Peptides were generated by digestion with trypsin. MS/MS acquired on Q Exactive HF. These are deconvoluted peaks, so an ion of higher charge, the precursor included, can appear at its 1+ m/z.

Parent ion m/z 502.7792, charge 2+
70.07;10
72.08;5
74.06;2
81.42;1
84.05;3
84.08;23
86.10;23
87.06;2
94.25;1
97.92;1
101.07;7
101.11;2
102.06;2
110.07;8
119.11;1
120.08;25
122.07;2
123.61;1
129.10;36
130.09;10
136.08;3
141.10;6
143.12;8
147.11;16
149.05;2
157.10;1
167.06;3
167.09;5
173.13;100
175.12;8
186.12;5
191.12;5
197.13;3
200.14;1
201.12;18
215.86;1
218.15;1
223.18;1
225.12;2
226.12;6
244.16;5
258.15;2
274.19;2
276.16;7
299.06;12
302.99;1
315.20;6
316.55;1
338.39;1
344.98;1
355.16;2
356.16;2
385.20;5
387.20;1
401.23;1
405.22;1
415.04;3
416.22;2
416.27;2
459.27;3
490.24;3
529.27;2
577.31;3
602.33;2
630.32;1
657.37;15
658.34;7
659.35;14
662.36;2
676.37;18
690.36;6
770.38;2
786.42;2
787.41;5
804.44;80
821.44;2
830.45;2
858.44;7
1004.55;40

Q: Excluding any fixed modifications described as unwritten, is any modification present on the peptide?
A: No reportable modification.

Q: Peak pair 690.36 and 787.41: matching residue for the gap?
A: The gap comes to 97.05. The residue that fits is proline (P), residue mass 97.05.

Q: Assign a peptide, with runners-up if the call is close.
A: {"SIFGREPAK": "99%"}

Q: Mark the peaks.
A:
immonium P 70.07
immonium E-H2O 84.05
immonium K-NH3 84.08
immonium L/I 86.10
immonium K 101.11
immonium E 102.06
immonium F 120.08
y1-H2O 129.10
y1-NH3 130.09
y1 147.11
a2 173.13
y2-H2O 200.14
b2 201.12
y2 218.15
y3 315.20
b7-H2O++ 385.20
b4-H2O 387.20
b4 405.22
y8++ 459.27
int. FGRE 490.24
y6 657.37
a6 662.36
b6 690.36
b7-NH3 770.38
y7-H2O 786.42
b7 787.41
y7 804.44
a8 830.45
b8 858.44
precursor 1004.55

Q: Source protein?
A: Iron-sulfur cluster biogenesis chaperone, mitochondrial (BJF96_g2420, A0A2J8CSB9), residues 392 to 400.

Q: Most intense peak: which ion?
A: You are looking at a2 at m/z 173.13, which corresponds to the first 2 residues (SI), charge 1+, minus CO.

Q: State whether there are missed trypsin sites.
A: It contains 1, located after R5.